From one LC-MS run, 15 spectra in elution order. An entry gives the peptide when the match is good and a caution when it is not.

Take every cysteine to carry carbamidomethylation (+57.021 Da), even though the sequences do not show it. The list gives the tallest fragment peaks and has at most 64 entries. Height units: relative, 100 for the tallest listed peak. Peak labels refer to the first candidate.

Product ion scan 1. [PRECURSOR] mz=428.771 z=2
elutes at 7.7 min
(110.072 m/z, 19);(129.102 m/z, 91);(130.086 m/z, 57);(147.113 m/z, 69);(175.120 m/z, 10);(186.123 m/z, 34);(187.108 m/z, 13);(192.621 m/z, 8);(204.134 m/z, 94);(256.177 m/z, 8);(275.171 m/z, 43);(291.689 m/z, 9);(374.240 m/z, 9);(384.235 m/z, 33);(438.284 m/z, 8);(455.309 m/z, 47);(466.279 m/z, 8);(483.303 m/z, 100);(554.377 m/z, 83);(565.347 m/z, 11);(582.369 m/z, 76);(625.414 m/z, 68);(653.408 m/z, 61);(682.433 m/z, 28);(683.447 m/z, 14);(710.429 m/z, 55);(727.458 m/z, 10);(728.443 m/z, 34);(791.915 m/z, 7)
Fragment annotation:
y1 +K 147.113
y2 +Q 275.171
y3 +V 374.240
y6 +TRP 728.443
b4 483.303
b5 +V 582.369
b5++ 291.689
b6 +Q 710.429
y1-H2O 129.102
y1-NH3 130.086
b4-NH3 466.279
b5-NH3 565.347
a4 455.309
a5 554.377
a6 682.433
Best hit: KTRPVQK - 60%; none of these - 40%

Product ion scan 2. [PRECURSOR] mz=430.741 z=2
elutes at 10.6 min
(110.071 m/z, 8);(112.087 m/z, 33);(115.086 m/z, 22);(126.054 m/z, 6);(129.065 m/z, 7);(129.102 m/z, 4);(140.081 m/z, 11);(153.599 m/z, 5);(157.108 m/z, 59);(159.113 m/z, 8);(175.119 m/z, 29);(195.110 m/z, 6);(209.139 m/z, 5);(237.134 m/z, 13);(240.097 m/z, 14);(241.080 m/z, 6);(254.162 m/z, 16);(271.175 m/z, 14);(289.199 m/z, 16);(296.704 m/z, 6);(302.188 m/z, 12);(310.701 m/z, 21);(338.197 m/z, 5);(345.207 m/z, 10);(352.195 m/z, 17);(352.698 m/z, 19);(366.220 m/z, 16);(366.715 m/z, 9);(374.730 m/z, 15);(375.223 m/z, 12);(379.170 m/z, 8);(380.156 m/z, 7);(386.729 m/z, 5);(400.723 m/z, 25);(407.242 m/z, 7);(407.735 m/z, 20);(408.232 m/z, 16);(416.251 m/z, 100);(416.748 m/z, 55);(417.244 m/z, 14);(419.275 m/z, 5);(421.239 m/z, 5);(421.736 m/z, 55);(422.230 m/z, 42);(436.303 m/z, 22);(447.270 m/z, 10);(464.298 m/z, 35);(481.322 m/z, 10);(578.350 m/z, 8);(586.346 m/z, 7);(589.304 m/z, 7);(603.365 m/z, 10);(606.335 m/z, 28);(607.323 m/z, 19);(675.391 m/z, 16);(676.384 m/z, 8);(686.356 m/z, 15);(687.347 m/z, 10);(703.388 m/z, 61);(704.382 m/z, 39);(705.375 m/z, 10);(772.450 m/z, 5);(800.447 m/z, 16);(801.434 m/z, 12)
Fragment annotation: none made
Best hit: no confident match

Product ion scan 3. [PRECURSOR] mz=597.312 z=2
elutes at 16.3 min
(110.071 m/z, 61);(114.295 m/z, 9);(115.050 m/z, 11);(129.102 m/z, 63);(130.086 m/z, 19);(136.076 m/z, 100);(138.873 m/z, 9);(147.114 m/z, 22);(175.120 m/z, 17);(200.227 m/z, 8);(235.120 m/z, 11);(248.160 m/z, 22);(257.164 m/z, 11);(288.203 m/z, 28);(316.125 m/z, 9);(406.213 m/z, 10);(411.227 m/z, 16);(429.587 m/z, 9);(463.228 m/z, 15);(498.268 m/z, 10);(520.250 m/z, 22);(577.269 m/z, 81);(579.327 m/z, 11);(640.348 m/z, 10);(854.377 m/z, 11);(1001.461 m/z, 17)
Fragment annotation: none made
Best hit: unknown
Part of the spectrum fits: GGSGGSYGGGGSGGGYGGGSGSR [z=3] - b2 115.050, y1 175.120, b5 316.125, y5 463.228, y6 520.250, y7 577.269, y10 854.377

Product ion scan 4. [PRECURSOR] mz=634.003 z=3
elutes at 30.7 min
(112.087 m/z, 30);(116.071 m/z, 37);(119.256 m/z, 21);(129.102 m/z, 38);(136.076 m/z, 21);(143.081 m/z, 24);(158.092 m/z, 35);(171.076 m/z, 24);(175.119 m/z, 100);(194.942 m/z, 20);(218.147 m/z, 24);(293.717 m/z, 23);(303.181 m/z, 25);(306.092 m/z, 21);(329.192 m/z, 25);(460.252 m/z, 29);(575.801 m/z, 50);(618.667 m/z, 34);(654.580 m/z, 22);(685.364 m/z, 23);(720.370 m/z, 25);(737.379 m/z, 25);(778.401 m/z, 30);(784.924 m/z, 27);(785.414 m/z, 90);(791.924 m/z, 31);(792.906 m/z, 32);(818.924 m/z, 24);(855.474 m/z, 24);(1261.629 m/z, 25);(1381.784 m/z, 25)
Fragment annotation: none made
Best hit: none found

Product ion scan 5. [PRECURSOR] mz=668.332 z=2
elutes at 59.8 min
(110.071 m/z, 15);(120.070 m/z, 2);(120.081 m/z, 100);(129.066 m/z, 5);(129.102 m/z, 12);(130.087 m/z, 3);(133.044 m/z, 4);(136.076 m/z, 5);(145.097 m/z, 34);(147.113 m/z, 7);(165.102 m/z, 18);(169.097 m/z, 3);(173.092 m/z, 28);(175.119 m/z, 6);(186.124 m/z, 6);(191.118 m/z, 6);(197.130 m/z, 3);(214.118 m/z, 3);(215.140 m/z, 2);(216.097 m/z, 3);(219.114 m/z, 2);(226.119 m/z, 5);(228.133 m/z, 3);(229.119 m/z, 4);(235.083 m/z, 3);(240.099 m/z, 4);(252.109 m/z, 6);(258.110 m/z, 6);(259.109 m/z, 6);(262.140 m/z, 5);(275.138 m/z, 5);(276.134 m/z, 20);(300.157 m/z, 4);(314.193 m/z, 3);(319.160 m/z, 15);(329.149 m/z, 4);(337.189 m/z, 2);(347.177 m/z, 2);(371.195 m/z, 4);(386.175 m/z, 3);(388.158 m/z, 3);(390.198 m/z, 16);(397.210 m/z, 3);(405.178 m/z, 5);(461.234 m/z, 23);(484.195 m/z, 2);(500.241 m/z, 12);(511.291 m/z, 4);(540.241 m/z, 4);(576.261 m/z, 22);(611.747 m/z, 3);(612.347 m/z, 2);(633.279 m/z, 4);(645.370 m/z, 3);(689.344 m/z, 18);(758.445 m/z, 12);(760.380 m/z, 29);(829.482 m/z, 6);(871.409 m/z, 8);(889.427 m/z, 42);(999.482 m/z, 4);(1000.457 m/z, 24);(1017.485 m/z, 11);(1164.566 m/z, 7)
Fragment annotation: none made
Best hit: no reliable match

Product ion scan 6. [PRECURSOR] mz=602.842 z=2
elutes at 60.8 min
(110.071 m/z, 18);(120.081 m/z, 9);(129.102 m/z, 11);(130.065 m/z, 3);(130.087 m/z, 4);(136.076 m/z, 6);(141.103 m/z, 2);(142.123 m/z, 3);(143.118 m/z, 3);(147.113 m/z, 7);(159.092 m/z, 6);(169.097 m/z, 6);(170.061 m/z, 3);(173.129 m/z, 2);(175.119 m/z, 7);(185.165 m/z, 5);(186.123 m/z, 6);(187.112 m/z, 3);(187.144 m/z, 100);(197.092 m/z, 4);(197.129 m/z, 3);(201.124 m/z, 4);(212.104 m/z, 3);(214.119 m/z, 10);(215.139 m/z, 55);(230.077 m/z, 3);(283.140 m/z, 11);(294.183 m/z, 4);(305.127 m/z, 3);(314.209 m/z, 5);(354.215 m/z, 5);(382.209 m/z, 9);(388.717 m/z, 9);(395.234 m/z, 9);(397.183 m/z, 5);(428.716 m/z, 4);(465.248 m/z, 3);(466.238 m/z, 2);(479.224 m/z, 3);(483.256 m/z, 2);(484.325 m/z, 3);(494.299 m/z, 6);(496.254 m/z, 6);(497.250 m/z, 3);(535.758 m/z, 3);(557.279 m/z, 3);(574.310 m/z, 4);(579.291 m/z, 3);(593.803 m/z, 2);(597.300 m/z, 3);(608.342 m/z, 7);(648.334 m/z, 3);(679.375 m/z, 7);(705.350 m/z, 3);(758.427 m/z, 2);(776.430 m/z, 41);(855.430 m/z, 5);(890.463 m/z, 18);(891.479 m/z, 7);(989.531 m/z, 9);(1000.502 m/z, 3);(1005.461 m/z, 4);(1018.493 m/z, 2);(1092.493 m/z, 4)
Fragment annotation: none made
Best hit: unassigned

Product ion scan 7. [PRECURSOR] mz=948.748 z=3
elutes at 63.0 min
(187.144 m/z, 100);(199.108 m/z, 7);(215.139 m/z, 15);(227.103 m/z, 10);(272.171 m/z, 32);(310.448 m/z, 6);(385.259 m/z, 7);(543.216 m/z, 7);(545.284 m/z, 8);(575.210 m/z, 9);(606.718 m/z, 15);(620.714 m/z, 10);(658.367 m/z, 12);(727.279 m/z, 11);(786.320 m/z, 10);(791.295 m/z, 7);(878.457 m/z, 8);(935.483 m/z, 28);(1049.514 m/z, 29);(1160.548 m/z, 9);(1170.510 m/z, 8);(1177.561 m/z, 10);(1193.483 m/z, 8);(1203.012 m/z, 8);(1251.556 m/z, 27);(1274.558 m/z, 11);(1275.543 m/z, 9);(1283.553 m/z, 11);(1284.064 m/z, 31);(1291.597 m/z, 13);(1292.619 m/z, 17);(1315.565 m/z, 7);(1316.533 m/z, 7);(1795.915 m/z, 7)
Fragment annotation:
y2 +PR 272.171
y3 +I 385.259
y4 +C 545.284
y5 +L 658.367
y7 +GY 878.457
y8 +G 935.483
y9 +N 1049.514
y10 +Q 1177.561
y11 +N 1291.597
y22++ 1315.565
b2 +TI 215.139
y10-NH3 1160.548
y20-H2O++ 1193.483
y22-CH4SO++ 1283.553
a2 187.144
int(PE-CO) 199.108
int(PE) 227.103
y22-CH4SO++ isotope 1284.064
Best hit: TIPEACRGDM[+15.9949]M[+15.9949]CVNQNGGYLCIPR - 90%
Elemental formula: C114H186N36O39S5

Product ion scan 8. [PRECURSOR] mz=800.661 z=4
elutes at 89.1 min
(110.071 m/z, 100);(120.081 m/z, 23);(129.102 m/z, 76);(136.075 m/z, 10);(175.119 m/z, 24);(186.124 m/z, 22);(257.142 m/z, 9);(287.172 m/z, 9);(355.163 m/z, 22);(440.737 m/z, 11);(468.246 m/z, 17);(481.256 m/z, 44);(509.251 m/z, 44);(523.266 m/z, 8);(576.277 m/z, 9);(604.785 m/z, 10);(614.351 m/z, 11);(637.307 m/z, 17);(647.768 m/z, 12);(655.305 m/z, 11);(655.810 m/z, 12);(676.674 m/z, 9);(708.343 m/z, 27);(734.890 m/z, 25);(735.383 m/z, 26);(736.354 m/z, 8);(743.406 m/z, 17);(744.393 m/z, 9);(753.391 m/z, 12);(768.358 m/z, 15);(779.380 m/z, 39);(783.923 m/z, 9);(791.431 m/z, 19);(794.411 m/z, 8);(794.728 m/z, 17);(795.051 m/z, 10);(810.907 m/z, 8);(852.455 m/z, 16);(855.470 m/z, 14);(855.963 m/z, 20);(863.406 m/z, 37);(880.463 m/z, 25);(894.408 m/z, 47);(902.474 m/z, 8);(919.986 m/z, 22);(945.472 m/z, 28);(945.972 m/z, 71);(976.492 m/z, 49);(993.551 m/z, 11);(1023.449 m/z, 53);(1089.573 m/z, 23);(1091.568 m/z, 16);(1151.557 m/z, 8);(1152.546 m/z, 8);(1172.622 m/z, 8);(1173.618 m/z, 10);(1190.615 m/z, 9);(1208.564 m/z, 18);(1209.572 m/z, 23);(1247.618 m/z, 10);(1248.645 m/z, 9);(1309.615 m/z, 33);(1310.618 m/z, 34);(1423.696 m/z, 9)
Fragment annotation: none made
Best hit: unidentified

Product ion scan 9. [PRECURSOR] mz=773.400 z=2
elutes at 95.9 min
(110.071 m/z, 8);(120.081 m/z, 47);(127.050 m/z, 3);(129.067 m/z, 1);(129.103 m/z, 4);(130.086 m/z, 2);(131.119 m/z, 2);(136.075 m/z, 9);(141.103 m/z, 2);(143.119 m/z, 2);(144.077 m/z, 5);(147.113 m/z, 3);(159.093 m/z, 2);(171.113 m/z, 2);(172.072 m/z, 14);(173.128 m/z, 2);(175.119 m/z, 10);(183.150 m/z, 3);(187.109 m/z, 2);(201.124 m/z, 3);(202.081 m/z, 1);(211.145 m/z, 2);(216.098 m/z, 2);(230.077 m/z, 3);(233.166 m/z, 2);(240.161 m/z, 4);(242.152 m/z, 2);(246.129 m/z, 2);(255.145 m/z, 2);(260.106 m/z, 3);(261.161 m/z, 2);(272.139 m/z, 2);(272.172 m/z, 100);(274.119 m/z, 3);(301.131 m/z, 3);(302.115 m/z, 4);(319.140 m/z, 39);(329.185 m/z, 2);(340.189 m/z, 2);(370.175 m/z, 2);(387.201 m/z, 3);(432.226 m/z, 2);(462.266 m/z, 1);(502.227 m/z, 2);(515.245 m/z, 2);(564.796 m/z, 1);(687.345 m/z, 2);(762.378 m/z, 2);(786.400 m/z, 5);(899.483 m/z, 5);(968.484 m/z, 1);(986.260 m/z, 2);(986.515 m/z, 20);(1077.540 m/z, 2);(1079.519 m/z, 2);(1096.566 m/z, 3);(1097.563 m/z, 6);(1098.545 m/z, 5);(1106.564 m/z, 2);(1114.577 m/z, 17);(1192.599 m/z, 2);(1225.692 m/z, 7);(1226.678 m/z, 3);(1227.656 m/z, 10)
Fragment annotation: none made
Best hit: not identified

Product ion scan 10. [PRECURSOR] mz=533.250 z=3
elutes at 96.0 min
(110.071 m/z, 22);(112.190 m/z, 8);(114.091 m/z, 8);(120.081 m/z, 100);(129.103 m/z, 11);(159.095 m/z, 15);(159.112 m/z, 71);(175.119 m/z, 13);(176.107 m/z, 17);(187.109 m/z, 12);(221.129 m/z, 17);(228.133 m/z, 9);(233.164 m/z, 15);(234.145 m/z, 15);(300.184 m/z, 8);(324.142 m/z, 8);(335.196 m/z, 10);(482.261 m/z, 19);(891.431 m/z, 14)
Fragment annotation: none made
Best hit: unknown

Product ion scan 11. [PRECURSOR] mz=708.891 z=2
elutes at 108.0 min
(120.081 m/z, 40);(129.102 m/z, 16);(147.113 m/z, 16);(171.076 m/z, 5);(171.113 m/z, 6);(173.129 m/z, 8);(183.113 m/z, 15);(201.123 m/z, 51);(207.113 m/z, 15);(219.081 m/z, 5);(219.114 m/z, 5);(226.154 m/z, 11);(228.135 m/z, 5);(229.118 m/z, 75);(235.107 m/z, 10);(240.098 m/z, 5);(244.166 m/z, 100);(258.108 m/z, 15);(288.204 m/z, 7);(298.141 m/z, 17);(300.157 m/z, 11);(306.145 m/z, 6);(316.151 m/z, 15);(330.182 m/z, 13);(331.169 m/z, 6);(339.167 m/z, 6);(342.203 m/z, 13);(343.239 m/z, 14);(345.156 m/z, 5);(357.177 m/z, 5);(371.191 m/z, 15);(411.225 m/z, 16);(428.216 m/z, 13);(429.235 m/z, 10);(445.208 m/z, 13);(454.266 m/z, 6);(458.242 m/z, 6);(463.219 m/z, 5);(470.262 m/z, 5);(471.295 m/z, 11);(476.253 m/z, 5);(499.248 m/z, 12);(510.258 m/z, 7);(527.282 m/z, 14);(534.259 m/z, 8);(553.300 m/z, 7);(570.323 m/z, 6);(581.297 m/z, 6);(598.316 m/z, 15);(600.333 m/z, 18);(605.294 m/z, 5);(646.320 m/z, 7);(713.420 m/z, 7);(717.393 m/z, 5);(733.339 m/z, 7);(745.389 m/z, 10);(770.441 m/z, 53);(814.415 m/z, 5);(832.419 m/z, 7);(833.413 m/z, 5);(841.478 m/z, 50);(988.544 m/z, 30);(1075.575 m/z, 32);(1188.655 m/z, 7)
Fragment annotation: none made
Best hit: not identified

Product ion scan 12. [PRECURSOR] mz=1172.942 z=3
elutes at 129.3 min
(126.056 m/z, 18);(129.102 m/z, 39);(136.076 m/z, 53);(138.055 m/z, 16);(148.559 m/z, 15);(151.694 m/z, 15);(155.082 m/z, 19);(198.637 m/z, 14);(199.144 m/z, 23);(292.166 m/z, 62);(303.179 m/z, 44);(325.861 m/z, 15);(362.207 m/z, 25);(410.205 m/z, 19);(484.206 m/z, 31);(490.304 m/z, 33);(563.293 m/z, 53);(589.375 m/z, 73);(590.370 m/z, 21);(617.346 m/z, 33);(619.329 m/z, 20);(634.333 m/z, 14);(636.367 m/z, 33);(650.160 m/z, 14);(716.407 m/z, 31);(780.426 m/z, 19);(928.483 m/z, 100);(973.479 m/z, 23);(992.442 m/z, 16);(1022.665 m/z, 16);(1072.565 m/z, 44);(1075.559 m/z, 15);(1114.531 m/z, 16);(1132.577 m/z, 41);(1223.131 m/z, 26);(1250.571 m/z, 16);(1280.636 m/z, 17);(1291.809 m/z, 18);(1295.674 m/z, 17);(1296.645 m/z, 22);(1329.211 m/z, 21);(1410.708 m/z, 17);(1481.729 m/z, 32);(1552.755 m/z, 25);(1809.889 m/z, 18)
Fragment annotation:
y5 617.346
y6 +V 716.407
y8 +PD 928.483
y9 +F 1075.559
y10 +G 1132.577
y13 +ADY 1481.729
y14 +A 1552.755
y17 +GSL 1809.889
y23++ 1223.131
b2 +VV 199.144
b3 +Y 362.207
b4 +K 490.304
b5 +V 589.375
b9 1072.565
y1-H2O 129.102
y2-H2O 292.166
int(PPNT) 410.205
int(PEEQ) 484.206
immonium Y 136.076
Best hit: VVYKVPEEQPPNTLIGSLAADYGFPDVGHLYK - 90%
Elemental formula: C164H246N38O48

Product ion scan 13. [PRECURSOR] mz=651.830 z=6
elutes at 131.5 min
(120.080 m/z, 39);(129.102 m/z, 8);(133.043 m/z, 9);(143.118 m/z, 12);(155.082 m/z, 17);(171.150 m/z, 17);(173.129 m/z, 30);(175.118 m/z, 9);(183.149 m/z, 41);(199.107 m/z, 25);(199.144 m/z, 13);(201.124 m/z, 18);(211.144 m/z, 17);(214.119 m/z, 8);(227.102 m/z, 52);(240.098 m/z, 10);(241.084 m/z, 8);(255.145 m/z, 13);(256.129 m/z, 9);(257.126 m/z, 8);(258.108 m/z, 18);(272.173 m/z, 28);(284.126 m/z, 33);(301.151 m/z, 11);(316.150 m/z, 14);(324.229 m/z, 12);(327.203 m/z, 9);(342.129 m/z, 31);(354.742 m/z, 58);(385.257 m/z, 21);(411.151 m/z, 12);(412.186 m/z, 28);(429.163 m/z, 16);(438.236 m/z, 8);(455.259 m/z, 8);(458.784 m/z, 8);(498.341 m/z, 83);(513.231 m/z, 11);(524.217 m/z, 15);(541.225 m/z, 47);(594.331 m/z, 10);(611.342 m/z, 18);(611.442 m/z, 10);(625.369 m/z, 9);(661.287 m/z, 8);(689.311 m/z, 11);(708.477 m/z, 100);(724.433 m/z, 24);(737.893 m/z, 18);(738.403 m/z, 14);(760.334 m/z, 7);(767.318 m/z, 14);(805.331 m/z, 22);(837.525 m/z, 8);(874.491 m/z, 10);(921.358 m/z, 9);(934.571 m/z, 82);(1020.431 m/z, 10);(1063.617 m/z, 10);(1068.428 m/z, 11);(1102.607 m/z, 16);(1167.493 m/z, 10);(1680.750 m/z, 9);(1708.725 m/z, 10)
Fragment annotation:
y1 +R 175.118
y2 +P 272.173
y3 +I 385.257
y4 +L 498.341
y6 +PI 708.477
y6++ 354.742
y7 +E 837.525
y8 +P 934.571
y9 +E 1063.617
y13++ 737.893
b2 +VV 199.144
b5 +AQG 455.259
b7 +VG 611.342
b8 +I 724.433
y2-NH3 255.145
y8-H2O++ 458.784
b5-NH3 438.236
b7-NH3 594.331
a2 171.150
int(PG) 155.082
int(SI-CO) 173.129
int(IP-CO) 183.149
int(PE-CO) 199.107
int(SI) 201.124
int(IP) 211.144
int(GVG) 214.119
int(PE) 227.102
int(EQ-H2O) 240.098
int(AQG) 257.126
int(EQ) 258.108
int(PGE) 284.126
int(DSI) 316.150
int(PIL) 324.229
int(GVGI) 327.203
int(PED) 342.129
int(PGEQ) 412.186
int(PEDS) 429.163
int(PGEQE) 541.225
int(PEDSIF) 689.311
immonium F 120.080
immonium C(cam) 133.043
Best hit: VVAQGVGIPEDSIFTMADRGECVPGEQEPEPILIPR - 90%
Elemental formula: C170H273N45O56S2

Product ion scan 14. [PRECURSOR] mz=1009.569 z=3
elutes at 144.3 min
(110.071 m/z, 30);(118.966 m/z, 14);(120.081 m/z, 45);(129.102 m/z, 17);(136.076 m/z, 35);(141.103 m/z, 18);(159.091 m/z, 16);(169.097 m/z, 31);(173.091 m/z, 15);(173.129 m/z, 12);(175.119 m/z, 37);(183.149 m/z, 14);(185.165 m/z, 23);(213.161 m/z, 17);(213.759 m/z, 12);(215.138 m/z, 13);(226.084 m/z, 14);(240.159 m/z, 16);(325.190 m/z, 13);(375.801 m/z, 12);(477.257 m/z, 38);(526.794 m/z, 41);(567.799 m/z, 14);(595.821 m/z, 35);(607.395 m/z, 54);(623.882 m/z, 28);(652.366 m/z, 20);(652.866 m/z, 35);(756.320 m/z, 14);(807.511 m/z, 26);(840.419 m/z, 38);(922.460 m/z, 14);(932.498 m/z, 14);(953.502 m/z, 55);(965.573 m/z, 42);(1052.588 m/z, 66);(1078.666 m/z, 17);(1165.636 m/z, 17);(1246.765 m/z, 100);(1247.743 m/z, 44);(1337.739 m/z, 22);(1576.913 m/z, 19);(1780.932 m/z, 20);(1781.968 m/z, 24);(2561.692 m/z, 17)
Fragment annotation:
y5 607.395
y7 +SL 807.511
y9 +SA 965.573
y10 +L 1078.666
y12 +PA 1246.765
y12++ 623.882
b7 840.419
b8 +L 953.502
b8++ 477.257
b9 +V 1052.588
b9++ 526.794
b10 +L 1165.636
b12 +TA 1337.739
b17 1780.932
y1-H2O 129.102
int(PA-CO) 141.103
int(PA) 169.097
int(TA) 173.091
int(LV-CO) 185.165
int(LV) 213.161
int(LT) 215.138
immonium H 110.071
Best hit: EREPSLQLVLTALDGGTPALSASLPIHIK - 90%
Elemental formula: C135H228N36O42

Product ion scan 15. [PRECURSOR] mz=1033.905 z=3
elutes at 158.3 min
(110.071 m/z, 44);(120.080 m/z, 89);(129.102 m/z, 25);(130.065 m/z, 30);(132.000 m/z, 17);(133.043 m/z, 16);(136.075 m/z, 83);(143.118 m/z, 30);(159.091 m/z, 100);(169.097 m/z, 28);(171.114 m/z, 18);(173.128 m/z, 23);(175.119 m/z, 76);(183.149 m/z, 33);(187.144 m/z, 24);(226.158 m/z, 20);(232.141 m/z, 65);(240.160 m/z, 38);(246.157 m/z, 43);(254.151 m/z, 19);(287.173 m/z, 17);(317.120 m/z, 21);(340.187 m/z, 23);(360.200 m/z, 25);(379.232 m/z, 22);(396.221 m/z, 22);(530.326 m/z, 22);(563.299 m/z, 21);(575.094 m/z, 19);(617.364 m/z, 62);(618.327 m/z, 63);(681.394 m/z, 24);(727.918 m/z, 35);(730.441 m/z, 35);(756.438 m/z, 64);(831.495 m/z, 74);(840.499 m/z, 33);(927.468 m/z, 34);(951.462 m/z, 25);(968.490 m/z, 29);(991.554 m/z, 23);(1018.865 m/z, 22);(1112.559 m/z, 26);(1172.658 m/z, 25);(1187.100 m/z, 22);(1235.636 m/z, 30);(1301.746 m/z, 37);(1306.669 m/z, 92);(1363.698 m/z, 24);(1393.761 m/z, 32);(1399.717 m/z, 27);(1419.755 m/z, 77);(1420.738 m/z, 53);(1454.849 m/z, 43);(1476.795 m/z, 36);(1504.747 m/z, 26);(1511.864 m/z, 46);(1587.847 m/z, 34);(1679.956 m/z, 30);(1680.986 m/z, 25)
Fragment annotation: none made
Best hit: no reliable match

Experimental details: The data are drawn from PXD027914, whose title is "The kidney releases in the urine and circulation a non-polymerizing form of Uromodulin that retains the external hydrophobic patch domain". The origin of the sample is Homo sapiens. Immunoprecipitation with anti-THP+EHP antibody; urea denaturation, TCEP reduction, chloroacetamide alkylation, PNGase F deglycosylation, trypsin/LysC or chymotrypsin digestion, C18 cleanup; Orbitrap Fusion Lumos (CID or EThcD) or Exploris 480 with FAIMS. Recorded for this sample: material: urine; method: Orbitrap Exploris 480, FAIMS 3 compensation voltages, 180 min gradient. The digest was prepared with trypsin. Fragmentation by HCD.